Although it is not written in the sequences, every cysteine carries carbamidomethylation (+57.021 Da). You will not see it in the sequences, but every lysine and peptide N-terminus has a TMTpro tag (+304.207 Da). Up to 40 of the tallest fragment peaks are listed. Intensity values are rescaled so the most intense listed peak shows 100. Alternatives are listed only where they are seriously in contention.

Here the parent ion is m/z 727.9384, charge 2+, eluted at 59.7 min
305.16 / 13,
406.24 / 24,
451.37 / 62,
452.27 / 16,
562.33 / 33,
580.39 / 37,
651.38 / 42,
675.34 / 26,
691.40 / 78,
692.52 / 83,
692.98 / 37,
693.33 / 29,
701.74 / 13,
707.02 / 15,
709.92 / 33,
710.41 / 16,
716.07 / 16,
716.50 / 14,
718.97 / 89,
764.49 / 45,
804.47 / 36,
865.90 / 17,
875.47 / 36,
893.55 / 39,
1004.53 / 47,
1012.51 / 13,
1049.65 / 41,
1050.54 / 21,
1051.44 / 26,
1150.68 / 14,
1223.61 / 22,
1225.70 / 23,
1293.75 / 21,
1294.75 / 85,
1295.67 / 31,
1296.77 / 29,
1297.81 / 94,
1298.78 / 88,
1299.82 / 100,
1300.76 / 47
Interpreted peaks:
451.37	y1
580.39	y2
651.38	y3
764.49	y4
893.55	y5
1049.65	y7
406.24	b1
562.33	b3
691.40	b4
804.47	b5
875.47	b6
1004.53	b7
718.97	precursor-H2O 2+
452.27	y1 isotope
1050.54	y7 isotope
First choice: TGVELAEK
Confidence: near certain, 99%
Elemental formula: C52[13C]14H113N11[15N]4O20
Monoisotopic mass: 1453.8637 Da
Error: -1.0 ppm
Explained intensity: 42%
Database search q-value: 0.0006
From protein: D-3-phosphoglycerate dehydrogenase (KY5_5674, A0A291QGG2)
Species: Streptomyces formicae

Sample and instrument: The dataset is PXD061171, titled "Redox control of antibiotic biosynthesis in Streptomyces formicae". The sample was obtained from Streptomyces formicae. Enzyme: trypsin. Acquisition: CID on Orbitrap Eclipse. MS2 resolution: low (0.5 m/z tolerance).